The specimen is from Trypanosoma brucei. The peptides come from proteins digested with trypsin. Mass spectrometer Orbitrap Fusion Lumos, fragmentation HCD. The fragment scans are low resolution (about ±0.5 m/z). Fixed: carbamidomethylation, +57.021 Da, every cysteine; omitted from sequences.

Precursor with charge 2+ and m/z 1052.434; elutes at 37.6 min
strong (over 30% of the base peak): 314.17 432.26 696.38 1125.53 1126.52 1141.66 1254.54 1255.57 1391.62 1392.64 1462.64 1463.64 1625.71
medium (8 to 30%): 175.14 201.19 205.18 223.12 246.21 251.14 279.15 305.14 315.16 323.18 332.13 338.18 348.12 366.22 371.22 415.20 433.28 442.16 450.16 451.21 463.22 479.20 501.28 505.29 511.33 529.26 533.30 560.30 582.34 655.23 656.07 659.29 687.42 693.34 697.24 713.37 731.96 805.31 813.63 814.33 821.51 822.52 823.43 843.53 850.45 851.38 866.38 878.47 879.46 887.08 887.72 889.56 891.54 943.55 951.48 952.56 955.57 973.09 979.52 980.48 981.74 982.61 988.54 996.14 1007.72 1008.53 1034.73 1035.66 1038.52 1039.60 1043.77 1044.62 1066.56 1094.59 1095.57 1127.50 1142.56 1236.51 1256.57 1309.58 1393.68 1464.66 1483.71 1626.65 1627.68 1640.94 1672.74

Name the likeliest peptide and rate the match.
  LSMFYAHESCGQCTPCR, near certain

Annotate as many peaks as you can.
175.14 [y1] | 201.19 [b2] | 314.17 [b3-H2O] | 332.13 [b3] | 415.20 [y3-NH3] | 432.26 [y3] | 433.28 [y3 isotope] | 479.20 [b4] | 533.30 [y4] | 693.34 [y5] | 696.38 [y11++] | 713.37 [b6] | 731.96 [y12++] | 813.63 [y13++] | 821.51 [y6] | 822.52 [a7] | 850.45 [b7] | 878.47 [y7] | 879.46 [y7 isotope] | 887.08 [y14++] | 951.48 [a8] | 952.56 [y15++] | 979.52 [b8] | 980.48 [b8 isotope] | 996.14 [y16++] | 1038.52 [y8] | 1039.60 [y8 isotope] | 1043.77 [p-H2O++] | 1066.56 [b9] | 1125.53 [y9] | 1126.52 [y9 isotope] | 1236.51 [y10-H2O] | 1254.54 [y10] | 1255.57 [y10 isotope] | 1391.62 [y11] | 1392.64 [y11 isotope] | 1462.64 [y12] | 1463.64 [y12 isotope] | 1625.71 [y13] | 1626.65 [y13 isotope] | 1672.74 [b14]

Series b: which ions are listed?
b2, b3, b4, b6, b7, b8, b9 and b14.

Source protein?
NADH dehydrogenase [ubiquinone] flavoprotein 1, mitochondrial (Tb05.29K2.470, Q57VW8), residues 371 to 387; the same sequence is also encoded elsewhere (other genes: 1).

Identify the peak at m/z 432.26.
mz=432.26; ion=y3; description=the last 3 residues (PCR), charge 1+

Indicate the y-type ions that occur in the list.
y1, y3, y4, y5, y6, y7, y8, y9, y10, y11, y12, y13, y14, y15 and y16.